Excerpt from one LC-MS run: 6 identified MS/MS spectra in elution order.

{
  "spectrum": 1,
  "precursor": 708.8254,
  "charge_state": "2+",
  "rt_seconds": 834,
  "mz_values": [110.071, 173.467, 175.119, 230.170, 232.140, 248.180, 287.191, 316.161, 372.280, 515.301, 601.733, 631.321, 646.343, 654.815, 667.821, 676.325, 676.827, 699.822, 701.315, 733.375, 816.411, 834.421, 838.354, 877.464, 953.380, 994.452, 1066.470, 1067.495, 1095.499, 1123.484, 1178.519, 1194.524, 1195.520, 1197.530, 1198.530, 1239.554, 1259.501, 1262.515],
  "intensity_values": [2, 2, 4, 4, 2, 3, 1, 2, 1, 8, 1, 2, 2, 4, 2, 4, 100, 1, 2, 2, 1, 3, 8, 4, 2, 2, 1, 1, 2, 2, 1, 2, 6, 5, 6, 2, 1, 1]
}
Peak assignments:
  175.119 y1
  287.191 b1
  515.301 b3
  646.343 b4
  733.375 b5
  834.421 b6
  994.452 b7
  1095.499 b8
  838.354 y7-64
  953.380 y8-64
  1066.470 y9-64
  816.411 b6-18
  372.280 a2
  676.827 precursor-64^2
  699.822 precursor-18^2
  230.170 whole tag
Assignment: (tmt)-GLDMSTC(cam)TM(ox)R
Match confidence: fairly high, 90%
Lower-ranked matches: none found
Formula: C52[13C]4H98N15[15N]O20S3 | Protein match: Rab GDP dissociation inhibitor (CTHT_0029670, G0S8F2) | Measured neutral mass: 1415.636 Da

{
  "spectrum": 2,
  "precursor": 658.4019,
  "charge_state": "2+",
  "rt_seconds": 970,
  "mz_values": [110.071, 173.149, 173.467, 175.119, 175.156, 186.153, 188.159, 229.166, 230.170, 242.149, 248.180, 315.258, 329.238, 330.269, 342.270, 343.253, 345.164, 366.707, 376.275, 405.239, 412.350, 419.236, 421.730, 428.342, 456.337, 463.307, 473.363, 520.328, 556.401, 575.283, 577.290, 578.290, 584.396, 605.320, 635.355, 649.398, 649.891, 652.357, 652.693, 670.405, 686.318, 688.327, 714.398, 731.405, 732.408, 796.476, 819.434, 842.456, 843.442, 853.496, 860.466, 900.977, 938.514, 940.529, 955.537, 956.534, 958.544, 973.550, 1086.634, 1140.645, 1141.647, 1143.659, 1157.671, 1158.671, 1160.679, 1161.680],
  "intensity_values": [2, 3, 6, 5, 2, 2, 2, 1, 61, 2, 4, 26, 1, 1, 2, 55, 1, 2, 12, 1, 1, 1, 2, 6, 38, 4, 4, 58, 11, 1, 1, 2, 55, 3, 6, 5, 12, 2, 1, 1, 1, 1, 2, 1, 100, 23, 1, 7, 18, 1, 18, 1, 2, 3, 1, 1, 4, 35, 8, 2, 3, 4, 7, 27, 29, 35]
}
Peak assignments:
  376.275 y1
  463.307 y2
  520.328 y3
  635.355 y4
  732.408 y5
  366.707 y5^2
  860.466 y6
  973.550 y7
  343.253 b1
  456.337 b2
  584.396 b3
  796.476 b5
  853.496 b6
  940.529 b7
  714.398 y5-18
  842.456 y6-18
  843.442 y6-17
  421.730 y6-18^2
  955.537 y7-18
  315.258 a1
  428.342 a2
  556.401 a3
  649.398 precursor-18^2
  649.891 precursor-17^2
  242.149 int. IQ
  230.170 whole tag
Assignment: (tmt)-IIQPDGSK(tmt)
Match confidence: high, 99%
Lower-ranked matches: none found
Formula: C53[13C]8H104N12[15N]2O17 | Protein match: Pyruvate dehydrogenase complex protein X component, mitochondrial (CTHT_0025050, G0S5Q0) | Measured neutral mass: 1314.789 Da

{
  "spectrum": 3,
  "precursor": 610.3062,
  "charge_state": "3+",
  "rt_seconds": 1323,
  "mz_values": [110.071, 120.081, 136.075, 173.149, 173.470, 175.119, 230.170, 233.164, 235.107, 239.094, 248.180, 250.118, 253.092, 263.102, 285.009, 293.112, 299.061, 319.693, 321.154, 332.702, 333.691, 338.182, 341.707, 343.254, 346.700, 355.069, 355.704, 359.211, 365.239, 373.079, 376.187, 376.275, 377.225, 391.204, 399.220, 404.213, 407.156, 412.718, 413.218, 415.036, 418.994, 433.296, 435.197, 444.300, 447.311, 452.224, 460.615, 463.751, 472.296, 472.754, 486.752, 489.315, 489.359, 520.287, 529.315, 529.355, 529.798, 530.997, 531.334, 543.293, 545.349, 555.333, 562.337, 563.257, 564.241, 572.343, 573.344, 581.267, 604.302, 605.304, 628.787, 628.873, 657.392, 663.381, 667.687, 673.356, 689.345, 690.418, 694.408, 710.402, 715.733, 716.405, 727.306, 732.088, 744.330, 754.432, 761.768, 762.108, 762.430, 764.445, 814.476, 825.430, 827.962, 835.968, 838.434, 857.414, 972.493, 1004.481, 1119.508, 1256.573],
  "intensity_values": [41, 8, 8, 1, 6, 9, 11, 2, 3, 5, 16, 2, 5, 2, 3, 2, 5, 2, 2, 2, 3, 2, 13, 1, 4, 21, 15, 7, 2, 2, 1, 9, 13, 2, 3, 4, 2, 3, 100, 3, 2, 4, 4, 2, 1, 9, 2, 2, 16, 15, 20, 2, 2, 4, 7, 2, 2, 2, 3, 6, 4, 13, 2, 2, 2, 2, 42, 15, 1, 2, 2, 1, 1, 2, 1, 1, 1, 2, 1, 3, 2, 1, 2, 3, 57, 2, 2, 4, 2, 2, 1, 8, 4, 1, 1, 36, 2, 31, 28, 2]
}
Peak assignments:
  175.119 y1
  338.182 y2
  452.224 y3
  581.267 y4
  744.330 y5
  857.414 y6
  1004.481 y7
  1119.508 y8
  1256.573 y9
  628.787 y9^2
  359.211 b1
  472.296 b2
  573.344 b3
  710.402 b4
  355.704 b4^2
  825.430 b5
  413.218 b5^2
  972.493 b6
  486.752 b6^2
  543.293 b7^2
  689.345 b9^2
  321.154 y2-17
  435.197 y3-17
  563.257 y4-18
  564.241 y4-17
  727.306 y5-17
  555.333 b3-18
  346.700 b4-18^2
  404.213 b5-18^2
  444.300 a2
  545.349 a3
  604.302 precursor-18^3
  235.107 int. DF-28
  253.092 int. HD
  263.102 int. DF
  293.112 int. YE
  376.187 int. DFL
  407.156 int. YEN
  110.071 imm H
  120.081 imm F
  136.075 imm Y
  230.170 whole tag
Assignment: (tmt)-EITHDFLYENYR
Match confidence: high, 99%
Lower-ranked matches: none found
Formula: C81[13C]4H122N19[15N]O25 | Protein match: Septin-type G domain-containing protein (CTHT_0011000, G0S0R8) | Measured neutral mass: 1827.897 Da

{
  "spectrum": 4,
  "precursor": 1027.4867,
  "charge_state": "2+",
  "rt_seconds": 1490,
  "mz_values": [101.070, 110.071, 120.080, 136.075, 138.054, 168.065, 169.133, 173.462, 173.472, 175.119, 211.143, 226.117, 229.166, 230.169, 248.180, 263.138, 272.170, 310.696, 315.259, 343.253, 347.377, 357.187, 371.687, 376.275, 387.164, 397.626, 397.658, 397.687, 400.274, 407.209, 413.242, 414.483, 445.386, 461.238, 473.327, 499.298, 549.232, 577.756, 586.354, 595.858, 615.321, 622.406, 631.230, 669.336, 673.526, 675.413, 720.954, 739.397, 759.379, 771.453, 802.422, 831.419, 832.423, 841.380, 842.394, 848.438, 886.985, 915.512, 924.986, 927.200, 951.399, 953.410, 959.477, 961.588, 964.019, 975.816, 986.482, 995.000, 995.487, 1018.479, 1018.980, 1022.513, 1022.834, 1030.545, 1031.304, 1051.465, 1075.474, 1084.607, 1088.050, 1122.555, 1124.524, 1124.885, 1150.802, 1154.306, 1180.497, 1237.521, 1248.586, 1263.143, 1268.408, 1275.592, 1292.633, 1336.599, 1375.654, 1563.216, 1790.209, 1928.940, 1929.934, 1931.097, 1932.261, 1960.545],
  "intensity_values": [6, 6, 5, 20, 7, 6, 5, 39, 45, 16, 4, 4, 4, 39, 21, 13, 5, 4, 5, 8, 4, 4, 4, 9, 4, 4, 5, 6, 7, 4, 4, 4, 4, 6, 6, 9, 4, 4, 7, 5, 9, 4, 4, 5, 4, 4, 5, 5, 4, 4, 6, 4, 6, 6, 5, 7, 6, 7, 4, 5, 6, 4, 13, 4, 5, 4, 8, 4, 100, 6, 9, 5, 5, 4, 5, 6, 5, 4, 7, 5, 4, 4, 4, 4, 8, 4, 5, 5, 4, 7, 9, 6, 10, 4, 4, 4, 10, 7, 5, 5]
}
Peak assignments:
  175.119 y1
  343.253 b1
  400.274 b2
  586.354 b3
  802.422 b5
  915.512 b6
  1375.654 b10
  615.321 y6-64
  315.259 a1
  995.487 precursor-64^2
  1018.479 precursor-18^2
  1018.980 precursor-17^2
  230.169 whole tag
Assignment: (tmt)-LGWESLSEEDSNM(ox)GVR
Match confidence: fairly high, 90%
Lower-ranked matches: none found
Formula: C83[13C]4H137N22[15N]O32S | Protein match: Cytochrome oxidase c assembly-domain-containing protein (CTHT_0044980, G0S990) | Measured neutral mass: 2052.959 Da

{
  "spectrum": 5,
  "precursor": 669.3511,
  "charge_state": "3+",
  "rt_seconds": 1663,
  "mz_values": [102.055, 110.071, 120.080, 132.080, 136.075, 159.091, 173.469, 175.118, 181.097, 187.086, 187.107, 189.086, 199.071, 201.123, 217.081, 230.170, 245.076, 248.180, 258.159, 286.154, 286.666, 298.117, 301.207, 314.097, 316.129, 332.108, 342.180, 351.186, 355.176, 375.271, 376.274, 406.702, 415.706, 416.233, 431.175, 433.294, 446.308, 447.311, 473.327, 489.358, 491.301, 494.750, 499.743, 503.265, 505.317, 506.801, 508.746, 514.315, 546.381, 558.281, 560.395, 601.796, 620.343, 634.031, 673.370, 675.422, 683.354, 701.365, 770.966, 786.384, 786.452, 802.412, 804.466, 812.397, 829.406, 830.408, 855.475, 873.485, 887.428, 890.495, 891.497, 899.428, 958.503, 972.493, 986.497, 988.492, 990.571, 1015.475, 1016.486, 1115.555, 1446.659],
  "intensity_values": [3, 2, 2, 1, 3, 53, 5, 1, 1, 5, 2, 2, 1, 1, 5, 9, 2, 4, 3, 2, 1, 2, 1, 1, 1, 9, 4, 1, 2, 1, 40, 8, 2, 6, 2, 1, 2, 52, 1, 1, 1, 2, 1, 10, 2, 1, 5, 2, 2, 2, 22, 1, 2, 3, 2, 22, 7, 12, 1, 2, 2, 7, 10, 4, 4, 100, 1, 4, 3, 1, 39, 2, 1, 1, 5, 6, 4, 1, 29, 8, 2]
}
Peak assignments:
  376.274 y1
  447.311 y2
  560.395 y3
  675.422 y4
  804.466 y5
  891.497 y6
  990.571 y7
  301.207 b1
  416.233 b2
  503.265 b3
  701.365 b5
  830.408 b6
  1016.486 b7
  1115.555 b8
  1446.659 b11
  786.452 y5-18
  873.485 y6-18
  683.354 b5-18
  812.397 b6-18
  673.370 a5
  802.412 a6
  988.492 a7
  187.107 int. VS
  189.086 int. SE-28
  199.071 int. SE-18
  217.081 int. SE
  245.076 int. ED
  258.159 int. WV-28
  286.154 int. WV
  298.117 int. EW-18
  314.097 int. SED-18
  316.129 int. EW
  332.108 int. SED
  431.175 int. VSED
  102.055 imm E
  159.091 imm W
  230.170 whole tag
Assignment: (tmt)-ADSPTEWVSEDLAK(tmt)
Match confidence: high, 99%
Lower-ranked matches: none found
Formula: C83[13C]8H142N18[15N]2O30 | Protein match: Probable electron transfer flavoprotein subunit alpha (CTHT_0034170, G0S648) | Measured neutral mass: 2005.031 Da

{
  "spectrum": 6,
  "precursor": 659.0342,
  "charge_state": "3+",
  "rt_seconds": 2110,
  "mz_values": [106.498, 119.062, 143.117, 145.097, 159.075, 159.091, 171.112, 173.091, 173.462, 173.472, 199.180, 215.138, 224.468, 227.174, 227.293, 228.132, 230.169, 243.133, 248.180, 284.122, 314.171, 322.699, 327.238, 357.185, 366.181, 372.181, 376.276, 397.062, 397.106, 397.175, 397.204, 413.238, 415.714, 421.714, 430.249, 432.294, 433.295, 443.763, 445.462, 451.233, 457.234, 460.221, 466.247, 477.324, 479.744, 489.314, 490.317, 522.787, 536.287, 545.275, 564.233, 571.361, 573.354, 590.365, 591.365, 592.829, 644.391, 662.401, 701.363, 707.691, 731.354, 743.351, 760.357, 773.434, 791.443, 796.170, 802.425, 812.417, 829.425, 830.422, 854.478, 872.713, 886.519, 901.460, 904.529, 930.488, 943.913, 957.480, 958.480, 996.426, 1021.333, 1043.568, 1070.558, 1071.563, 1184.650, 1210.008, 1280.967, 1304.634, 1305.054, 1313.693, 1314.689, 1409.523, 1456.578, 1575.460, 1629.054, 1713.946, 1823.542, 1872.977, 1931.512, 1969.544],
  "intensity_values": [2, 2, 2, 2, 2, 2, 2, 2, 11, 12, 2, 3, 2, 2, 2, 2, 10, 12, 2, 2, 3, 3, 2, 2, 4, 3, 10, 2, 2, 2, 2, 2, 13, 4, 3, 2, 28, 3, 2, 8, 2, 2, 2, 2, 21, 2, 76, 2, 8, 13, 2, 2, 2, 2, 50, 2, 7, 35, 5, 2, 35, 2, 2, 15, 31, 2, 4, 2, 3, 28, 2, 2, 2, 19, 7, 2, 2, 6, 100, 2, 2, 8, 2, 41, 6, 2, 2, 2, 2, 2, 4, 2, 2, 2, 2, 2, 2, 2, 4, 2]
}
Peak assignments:
  376.276 y1
  433.295 y2
  490.317 y3
  591.365 y4
  662.401 y5
  791.443 y6
  904.529 y7
  430.249 b2
  545.275 b3
  731.354 b4
  830.422 b5
  901.460 b6
  958.480 b7
  1071.563 b8
  1184.650 b9
  1313.693 b10
  573.354 y4-18
  644.391 y5-18
  322.699 y5-18^2
  886.519 y7-18
  443.763 y7-18^2
  829.425 y14-17^2
  812.417 b5-18
  802.425 a5
  930.488 a7
  1043.568 a8
  143.117 int. VA-28
  145.097 int. AT-28
  159.075 int. TG
  171.112 int. VA
  173.091 int. AT
  199.180 int. LL-28
  215.138 int. LE-28
  227.174 int. LL
  228.132 int. VAG
  243.133 int. LE
  314.171 int. LEA
  413.238 int. GLLE
  159.091 imm W
  230.169 whole tag
Assignment: (tmt)-AEDWVAGLLEATGGK(tmt)
Match confidence: high, 99%
Lower-ranked matches: none found
Formula: C83[13C]8H145N19[15N]2O27 | Protein match: Quinone oxidoreductase-like protein (CTHT_0051430, G0SDD8) | Measured neutral mass: 1974.081 Da

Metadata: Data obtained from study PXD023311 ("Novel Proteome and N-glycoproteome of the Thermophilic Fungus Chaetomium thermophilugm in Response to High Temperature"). Taxon: Thermochaetoides thermophila. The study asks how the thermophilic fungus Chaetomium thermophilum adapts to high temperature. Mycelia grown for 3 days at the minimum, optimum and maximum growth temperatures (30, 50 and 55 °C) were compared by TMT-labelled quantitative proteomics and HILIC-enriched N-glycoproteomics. Experimental condition: strain: CGMCC 3.17990; material: mycelium; medium: CCM medium; time: 3 days growth; temperature: 30, 50 and 55 °C mixed in one TMT set; fraction: 6. The enzyme used for digestion was trypsin. For these measurements the instrument was Q Exactive Plus and fragmentation was done by HCD.